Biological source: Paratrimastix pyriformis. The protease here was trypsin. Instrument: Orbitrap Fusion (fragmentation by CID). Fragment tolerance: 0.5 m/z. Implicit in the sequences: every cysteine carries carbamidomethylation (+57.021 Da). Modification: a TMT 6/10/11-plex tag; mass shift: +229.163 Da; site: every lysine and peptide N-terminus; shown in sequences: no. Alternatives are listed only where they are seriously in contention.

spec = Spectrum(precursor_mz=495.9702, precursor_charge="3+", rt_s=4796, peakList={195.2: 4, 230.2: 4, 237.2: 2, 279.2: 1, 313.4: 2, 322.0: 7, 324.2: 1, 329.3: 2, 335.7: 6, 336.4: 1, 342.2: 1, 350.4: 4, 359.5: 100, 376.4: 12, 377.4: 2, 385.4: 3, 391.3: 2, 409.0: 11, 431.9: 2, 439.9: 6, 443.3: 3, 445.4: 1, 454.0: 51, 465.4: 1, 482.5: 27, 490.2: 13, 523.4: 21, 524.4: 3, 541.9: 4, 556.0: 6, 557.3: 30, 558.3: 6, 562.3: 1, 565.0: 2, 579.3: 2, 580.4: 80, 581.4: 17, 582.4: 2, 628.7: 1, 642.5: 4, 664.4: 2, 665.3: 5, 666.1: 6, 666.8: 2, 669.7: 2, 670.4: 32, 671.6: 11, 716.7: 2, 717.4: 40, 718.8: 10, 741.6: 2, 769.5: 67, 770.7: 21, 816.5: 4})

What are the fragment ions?
335.7 is b4^2 | 359.5 is y4^2 | 376.4 is y1 | 377.4 is y1 13C | 385.4 is b5^2 | 409.0 is y5^2 | 443.3 is b2 | 454.0 is b6^2 | 482.5 is b7^2 | 490.2 is precursor-H2O^3 | 523.4 is y2 | 524.4 is y2 13C | 556.0 is b8^2 | 557.3 is b3 | 558.3 is b3 13C | 580.4 is y3 | 581.4 is y3 13C | 670.4 is b4 | 671.6 is b4 13C | 717.4 is y4 | 769.5 is b5 | 770.7 is b5 13C | 816.5 is y5

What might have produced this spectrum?
VNNIVHGFK
Est. probability: 99%
Competing matches: -

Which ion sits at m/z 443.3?
At m/z 443.3 the ion is b2, which denotes the first 2 residues (VN), charge 1+.

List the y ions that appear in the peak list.
y1, y2, y3, y4 and y5.

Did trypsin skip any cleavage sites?
None.